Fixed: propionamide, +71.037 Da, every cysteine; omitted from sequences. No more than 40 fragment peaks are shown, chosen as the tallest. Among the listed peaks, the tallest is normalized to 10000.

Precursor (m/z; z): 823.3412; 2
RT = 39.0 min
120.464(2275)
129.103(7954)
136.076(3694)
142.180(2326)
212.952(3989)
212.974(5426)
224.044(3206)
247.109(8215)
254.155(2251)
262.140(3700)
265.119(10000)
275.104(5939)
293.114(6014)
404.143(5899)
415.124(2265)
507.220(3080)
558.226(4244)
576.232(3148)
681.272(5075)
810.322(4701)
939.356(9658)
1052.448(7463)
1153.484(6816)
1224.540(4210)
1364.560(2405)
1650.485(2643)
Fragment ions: y2+ at 262.140 | y4+ at 507.220 | y5+ at 681.272 | y6+ at 810.322 | y7+ at 939.356 | y8+ at 1052.448 | y9+ at 1153.484 | y10+ at 1224.540 | b2+ at 293.114 | b2-H2O+ at 275.104 | b3-H2O+ at 404.143 | b5-H2O+ at 576.232 | a2+ at 265.119 | immonium Y at 136.076
Ranking: {"EYEATLEECCAKD": "high"}
Mods: only the fixed ones
Formula: C67H104N16O28S2
Monoisotopic mass: 1644.6647 Da
Error: +1.9 ppm
Backbone bonds with an ion: 9 of 12
Source protein: Albumin (ALB, P02769)
Protein positions: 375-387
Taxon: Bos taurus
Neutral mass: 1644.668 Da
Peptide ends: one end was not made by the enzyme
Residues whose order the peaks leave open: E1-Y2, C10-A11, K12-D13

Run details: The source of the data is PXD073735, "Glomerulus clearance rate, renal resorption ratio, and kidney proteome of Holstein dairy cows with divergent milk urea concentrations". The sample was sourced from Bos taurus. Experimental condition: strain: German Holstein; material: kidney cortex and medulla; medium: total mixed ration, 15% crude protein. Enzymatic digestion was performed using trypsin. Tandem mass spectra were obtained on Q Exactive HF.